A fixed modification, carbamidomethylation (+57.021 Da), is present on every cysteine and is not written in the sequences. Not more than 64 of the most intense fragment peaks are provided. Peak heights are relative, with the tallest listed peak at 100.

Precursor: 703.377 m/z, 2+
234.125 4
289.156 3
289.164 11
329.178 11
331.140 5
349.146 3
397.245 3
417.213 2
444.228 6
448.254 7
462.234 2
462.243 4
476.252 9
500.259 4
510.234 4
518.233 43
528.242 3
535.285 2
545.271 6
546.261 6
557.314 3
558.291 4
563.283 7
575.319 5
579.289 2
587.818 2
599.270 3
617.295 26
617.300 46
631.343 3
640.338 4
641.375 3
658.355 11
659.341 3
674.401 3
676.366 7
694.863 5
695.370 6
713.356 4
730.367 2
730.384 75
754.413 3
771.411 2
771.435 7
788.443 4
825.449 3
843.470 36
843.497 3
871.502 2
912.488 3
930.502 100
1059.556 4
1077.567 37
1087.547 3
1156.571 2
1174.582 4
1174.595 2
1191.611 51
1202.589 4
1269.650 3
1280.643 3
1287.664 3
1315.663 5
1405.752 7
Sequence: TLNFSLLVNDNR
Match confidence: almost certain, 99%
Other candidates: none in contention
Modifications: none; Formula: C61H100N18O20; Measured neutral mass: 1404.739 Da; Residues the ladder does not order: T1-L2, N9-D10, N11-R12
Peak labels: 289.164 [y2] | 329.178 [b3] | 448.254 [a4] | 462.234 [internal LNFS] | 476.252 [b4] | 518.233 [y4] | 535.285 [a5] | 545.271 [b5-H2O] | 546.261 [b5-NH3] | 563.283 [b5] | 617.300 [y5] | 658.355 [b6-H2O] | 659.341 [b6-NH3] | 676.366 [b6] | 694.863 [p-NH3++] | 695.370 [p-NH3++ M+1] | 713.356 [y6-NH3] | 730.384 [y6] | 771.435 [b7-H2O] | 843.470 [y7] | 912.488 [y8-H2O] | 930.502 [y8] | 1059.556 [y9-H2O] | 1077.567 [y9] | 1174.582 [y10-NH3] | 1191.611 [y10] | 1287.664 [y11-NH3] | 1405.752 [p]

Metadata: Origin (species): Chryseobacterium nematophagum. Sample conditions: material: culture supernatant (secreted proteins); genotype: wild type; time: overnight culture; extract: TCA precipitation. The proteins underwent trypsin digestion. Mass spectrometer: timsTOF HT.